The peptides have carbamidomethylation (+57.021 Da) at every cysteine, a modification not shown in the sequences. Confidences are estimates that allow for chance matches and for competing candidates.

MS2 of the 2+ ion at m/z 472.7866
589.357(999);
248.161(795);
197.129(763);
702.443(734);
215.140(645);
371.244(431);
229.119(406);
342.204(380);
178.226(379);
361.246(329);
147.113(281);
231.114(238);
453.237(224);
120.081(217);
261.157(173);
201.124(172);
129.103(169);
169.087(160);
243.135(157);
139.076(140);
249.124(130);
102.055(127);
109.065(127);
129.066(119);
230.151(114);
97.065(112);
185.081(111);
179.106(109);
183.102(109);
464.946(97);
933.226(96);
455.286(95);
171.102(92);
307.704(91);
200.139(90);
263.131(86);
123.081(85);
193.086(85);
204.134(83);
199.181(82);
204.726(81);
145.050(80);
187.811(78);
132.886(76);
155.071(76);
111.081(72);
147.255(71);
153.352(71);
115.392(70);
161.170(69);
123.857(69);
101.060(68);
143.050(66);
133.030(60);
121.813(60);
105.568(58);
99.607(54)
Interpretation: EIIDLITK (0.98)
Molecular formula: C43H77N9O14 | Calculated mass: 943.5590 Da | Error: -0.4 ppm | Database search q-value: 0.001 | Organism: Plasmodium berghei | Observed mass: 943.559 Da | Order taken from the database: E1-I2, D4-L5
Assigned peaks: a(1) 102.055; y(1)-H2O 129.103; y(1) 147.113; int. ID-CO 201.124; a(2) 215.140; int. ID 229.119; y(2)-H2O 230.151; b(2) 243.135; y(2) 248.161; int. IID 342.204; y(3) 361.246; b(4)-H2O 453.237; int. IIDL 455.286; y(5) 589.357; y(6) 702.443

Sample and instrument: Source species: Plasmodium berghei ANKA. Experimental condition: strain: ANKA. The protease here was trypsin. The instrument was Orbitrap Fusion Lumos.